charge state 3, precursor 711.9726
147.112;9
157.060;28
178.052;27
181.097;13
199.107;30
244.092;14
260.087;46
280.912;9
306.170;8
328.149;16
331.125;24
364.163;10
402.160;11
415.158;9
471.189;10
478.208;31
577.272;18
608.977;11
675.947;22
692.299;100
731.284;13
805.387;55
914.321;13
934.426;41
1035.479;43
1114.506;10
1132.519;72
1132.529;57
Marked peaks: 147.112 is y1 +K | 364.163 is y3 +GC(cam) | 478.208 is y4 +N | 577.272 is y5 +V | 692.299 is y6 +D | 805.387 is y7 +I | 934.426 is y8 +E | 1035.479 is y9 +T | 1132.529 is y10 +P | 260.087 is b2 +(cam)-SD | 331.125 is b3 +A | 402.160 is b4 +A | 1114.506 is y10-H2O | 914.321 is b9-NH3 | 181.097 is internal-PT-H2O | 199.107 is internal-PT | 244.092 is internal-NE | 328.149 is internal-PTE | 415.158 is internal-NENG
Rank 1: (cam)-SDAANENGDAPTEIDVNGC(cam)K [tentative, 45%]; else SD(cam)AANENGDAPTEIDVNGC(cam)K [doubtful, 30%]; else something else [doubtful, 25%]
The peaks do not settle the modification site.
Observed mass: 2132.896 Da

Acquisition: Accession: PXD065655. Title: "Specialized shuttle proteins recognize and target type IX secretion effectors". Sample: Flavobacterium johnsoniae. The digest was prepared with trypsin. Mass spectrometer: Q Exactive Plus. Multiply charged fragments may be listed at their singly charged m/z, since the data were charge-deconvoluted.